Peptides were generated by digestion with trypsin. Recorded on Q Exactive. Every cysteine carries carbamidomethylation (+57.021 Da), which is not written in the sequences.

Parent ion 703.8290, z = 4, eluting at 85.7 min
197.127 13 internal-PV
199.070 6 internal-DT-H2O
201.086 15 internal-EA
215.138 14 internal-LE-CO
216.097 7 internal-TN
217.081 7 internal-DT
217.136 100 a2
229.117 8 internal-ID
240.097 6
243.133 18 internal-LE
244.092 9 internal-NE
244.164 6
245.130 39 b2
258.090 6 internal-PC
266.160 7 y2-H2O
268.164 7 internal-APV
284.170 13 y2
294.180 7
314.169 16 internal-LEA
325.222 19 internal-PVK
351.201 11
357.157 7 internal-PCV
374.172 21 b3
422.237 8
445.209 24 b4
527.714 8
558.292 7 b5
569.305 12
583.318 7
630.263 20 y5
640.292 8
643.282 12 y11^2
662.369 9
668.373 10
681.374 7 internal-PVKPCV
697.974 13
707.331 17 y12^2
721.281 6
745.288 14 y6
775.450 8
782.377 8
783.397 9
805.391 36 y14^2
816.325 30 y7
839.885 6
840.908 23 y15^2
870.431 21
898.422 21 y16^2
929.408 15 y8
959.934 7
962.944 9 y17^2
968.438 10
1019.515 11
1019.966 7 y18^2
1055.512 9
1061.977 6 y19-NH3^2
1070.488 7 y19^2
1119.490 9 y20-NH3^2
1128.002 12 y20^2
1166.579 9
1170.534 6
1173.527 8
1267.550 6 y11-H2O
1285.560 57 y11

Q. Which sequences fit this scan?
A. MLEAIDTNEDAPVKPCVIADCGEHK [very strong, 99%]

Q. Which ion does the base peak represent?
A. The m/z 217.136 peak is a2, meaning the first 2 residues (ML), charge 1+, minus CO.

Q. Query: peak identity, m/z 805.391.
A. m/z 805.391 represents y14^2, namely the last 14 residues (PVKPCVIADCGEHK), charge 2+.

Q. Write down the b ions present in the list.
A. b2, b3, b4 and b5.

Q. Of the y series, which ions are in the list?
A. y2, y5, y6, y7, y8, y11, y12, y14, y15, y16, y17, y18, y19 and y20.